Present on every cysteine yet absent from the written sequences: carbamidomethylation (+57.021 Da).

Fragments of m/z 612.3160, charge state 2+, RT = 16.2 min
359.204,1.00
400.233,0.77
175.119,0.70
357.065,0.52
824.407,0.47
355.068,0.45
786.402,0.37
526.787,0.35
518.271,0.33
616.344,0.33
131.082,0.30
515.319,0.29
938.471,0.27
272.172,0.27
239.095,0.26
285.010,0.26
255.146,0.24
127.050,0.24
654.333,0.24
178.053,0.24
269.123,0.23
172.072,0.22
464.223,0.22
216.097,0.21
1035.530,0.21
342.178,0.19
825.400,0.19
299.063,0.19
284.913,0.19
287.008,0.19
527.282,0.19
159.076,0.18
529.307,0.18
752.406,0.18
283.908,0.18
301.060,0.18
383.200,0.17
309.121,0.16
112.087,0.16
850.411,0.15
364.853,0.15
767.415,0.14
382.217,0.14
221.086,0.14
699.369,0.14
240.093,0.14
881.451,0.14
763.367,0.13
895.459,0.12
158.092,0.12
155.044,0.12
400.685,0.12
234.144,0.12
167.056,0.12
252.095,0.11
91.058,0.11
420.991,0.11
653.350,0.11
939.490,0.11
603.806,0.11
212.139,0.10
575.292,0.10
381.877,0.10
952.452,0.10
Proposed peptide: GNPGNIRDQPR, confident
Modifications: none | Monoisotopic mass: 1222.6167 Da | Mass error: +0.6 ppm | Cleavages seen: 5 of 10 | Taxon: Mus musculus | Precursor neutral mass: 1222.617 Da
Peaks accounted for:
R-NH3 immonium: 112.09
b2-NH3: 155.04
y1-NH3: 158.09
b2: 172.07
y1: 175.12
b3-NH3: 252.10
y2-NH3: 255.15
b3: 269.12
y2: 272.17
b4-NH3: 309.12
y3-H2O: 382.22
y3-NH3: 383.20
y3: 400.23
y9-NH3^2: 518.27
y9^2: 526.79
y10-NH3^2: 575.29
p-NH3^2: 603.81
y5-H2O: 653.35
y5-NH3: 654.33
y6-NH3: 767.42
b8: 824.41
y7-NH3: 881.45
y8-NH3: 938.47
b9: 952.45
y9-NH3: 1035.53

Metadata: Sampled organism(s): Mus musculus. The sample: material: cerebral cortex; genotype: 14-3-3θ S232A knock-in; sex: male; time: 3 months of age; extract: anti-14-3-3θ immunoprecipitation. Digested with trypsin. Spectra were acquired by HCD fragmentation; the instrument was LTQ Orbitrap Velos.